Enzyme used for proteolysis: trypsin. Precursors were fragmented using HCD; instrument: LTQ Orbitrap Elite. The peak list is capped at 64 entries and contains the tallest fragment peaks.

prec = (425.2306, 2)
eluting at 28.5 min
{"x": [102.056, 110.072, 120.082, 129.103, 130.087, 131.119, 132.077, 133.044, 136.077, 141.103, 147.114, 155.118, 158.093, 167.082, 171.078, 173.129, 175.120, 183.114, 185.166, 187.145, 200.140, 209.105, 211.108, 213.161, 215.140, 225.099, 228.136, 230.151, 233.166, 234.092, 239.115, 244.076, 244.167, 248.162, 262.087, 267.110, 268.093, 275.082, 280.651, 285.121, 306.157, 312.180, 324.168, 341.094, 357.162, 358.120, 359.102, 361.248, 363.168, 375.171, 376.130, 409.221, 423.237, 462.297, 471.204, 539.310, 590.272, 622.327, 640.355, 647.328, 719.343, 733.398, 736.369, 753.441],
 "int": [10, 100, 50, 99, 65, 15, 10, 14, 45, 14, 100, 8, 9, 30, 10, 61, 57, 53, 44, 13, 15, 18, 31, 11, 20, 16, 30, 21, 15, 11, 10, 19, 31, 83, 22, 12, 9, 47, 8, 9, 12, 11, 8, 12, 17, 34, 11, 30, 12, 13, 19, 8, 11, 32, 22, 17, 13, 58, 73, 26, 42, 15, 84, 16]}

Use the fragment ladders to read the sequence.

The uncharged mass of the precursor at m/z 425.2306 (2+) is 848.447 Da.

From a start of water plus a proton (19.018), the y ions read from the C-terminal end:
y1 147.114: +128.096 = K
y2 248.162: +101.048 = T
y3 361.248: +113.086 = L/I
y4 462.297: +101.049 = T
y5 622.327: +160.030 = C(+57.02)
y6 736.369: +114.042 = N
From the last y ion to the intact peptide (MH+): 113.08 = L/I

Match: LNC[Carbamidomethyl]TITK, calculated mass 848.443 Da. The ladders do not distinguish L from I.

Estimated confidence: 99%
Fragment matches:
| m/z | ion |
|---|---|
| 147.114 | y1 |
| 129.103 | y1-H2O |
| 736.369 | y6 |
| 248.162 | y2 |
| 130.087 | y1-NH3 |
| 622.327 | y5 |
| 719.343 | y6-NH3 |
| 358.120 | int. NC[Carbamidomethyl]T-H2O |
| 462.297 | y4 |
| 211.108 | b2-NH3 |
| 361.248 | y3 |
| 228.136 | b2 |
| 471.204 | b4-H2O |
| 230.151 | y2-H2O |
| 376.130 | int. NC[Carbamidomethyl]T |
| 357.162 | int. C[Carbamidomethyl]TI-H2O |
| 200.140 | a2 |
| 133.044 | immonium C(cam) |
| 375.171 | int. C[Carbamidomethyl]TI |